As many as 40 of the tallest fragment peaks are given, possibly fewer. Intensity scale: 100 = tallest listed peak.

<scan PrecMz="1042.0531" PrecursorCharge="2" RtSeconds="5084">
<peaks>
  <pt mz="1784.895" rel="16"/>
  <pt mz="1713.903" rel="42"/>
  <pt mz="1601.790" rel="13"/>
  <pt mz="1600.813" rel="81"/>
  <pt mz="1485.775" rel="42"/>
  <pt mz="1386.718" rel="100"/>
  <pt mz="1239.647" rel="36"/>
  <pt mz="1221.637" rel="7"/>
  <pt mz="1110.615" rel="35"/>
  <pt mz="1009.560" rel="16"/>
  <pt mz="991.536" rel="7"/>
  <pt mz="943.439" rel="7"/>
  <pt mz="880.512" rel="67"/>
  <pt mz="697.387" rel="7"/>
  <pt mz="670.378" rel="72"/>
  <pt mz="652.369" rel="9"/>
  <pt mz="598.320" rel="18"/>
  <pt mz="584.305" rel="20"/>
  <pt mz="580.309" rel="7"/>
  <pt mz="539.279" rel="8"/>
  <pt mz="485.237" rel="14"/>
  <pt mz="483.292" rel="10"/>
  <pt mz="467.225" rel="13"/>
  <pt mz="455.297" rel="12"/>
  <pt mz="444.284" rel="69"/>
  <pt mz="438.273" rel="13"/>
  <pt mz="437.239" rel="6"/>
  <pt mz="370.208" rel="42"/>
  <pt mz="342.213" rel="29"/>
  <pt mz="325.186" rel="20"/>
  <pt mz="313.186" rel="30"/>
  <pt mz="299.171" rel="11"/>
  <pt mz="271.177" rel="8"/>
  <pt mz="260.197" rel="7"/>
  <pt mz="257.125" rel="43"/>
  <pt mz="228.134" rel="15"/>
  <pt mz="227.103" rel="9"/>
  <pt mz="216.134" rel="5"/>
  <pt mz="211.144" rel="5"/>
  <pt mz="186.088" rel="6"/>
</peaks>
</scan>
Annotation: 260.197 y2; 444.284 y4; 670.378 y6; 880.512 y8; 1009.560 y9; 1110.615 y10; 1239.647 y11; 1386.718 y12; 1485.775 y13; 1600.813 y14; 1713.903 y15; 228.134 b3; 299.171 b4; 370.208 b5; 483.292 b6; 598.320 b7; 697.387 b8; 652.369 y6-H2O; 991.536 y9-H2O; 1221.637 y11-H2O; 580.309 b7-H2O; 271.177 a4; 342.213 a5; 455.297 a6; 186.088 internal GGA; 211.144 internal PL; 216.134 internal SK; 227.103 internal EP; 257.125 internal GGAA; 313.186 internal PSK; 437.239 internal EPLP; 539.279 internal PEPSK
ID: IGGAALDVFETEPLPEPSKL
Chance of being right: 99%
Monoisotopic mass: 2082.0885 Da
Mass error: +1.5 ppm
Cleavages seen: 13 of 19
From protein: D-isomer specific 2-hydroxyacid dehydrogenase NAD-binding domain-containing protein (SMACR_09303, A0A8S8ZUD4)
Protein positions: 282-301
Taxon: Sordaria macrospora
Measured neutral mass: 2082.092 Da

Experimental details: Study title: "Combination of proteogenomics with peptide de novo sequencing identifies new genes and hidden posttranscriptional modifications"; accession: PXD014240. The sample material stems from Sordaria macrospora. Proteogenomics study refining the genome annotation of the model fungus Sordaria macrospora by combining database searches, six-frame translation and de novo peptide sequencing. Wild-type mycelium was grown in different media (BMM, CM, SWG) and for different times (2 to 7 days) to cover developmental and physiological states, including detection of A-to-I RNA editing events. Enzyme: trypsin.